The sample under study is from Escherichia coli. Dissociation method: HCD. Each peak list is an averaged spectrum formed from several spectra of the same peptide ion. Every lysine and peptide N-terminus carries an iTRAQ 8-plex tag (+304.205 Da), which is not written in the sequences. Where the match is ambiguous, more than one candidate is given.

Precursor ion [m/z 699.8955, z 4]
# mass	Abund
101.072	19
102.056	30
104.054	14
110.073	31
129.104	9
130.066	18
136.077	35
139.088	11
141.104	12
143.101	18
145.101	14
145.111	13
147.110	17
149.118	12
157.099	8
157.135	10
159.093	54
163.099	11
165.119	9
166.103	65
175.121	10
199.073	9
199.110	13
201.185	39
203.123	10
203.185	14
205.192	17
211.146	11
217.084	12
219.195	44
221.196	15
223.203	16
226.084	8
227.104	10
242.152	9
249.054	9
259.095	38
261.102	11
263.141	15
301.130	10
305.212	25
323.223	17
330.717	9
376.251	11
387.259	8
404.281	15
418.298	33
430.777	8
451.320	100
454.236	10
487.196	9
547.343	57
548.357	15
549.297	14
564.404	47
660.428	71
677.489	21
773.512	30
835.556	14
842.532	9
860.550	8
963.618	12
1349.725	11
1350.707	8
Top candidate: IELISSSEADWNALQSALLK - near certain
Modifications: only the fixed ones
Bonds covered: 11 of 19
Protein match: Zinc chaperone YeiR (yeiR, P33030)
Position in protein: 302-321
Species: Escherichia coli
Residues whose order the peaks leave open: S6-D10, W11-L14, S16-A17
Explained peaks: y1 (451.320), b3 (660.428), b2 (547.343), imm. W (159.093), y2 (564.404), b1 (418.298), b4 (773.512), imm. E (102.056), tag ion (305.212), y3 (677.489), imm. Q (101.072), y5 (835.556), y6 (963.618), b10 (1349.725), b5-H2O (842.532), ADWN internal (487.196), b5 (860.550), b10 isotope (1350.707)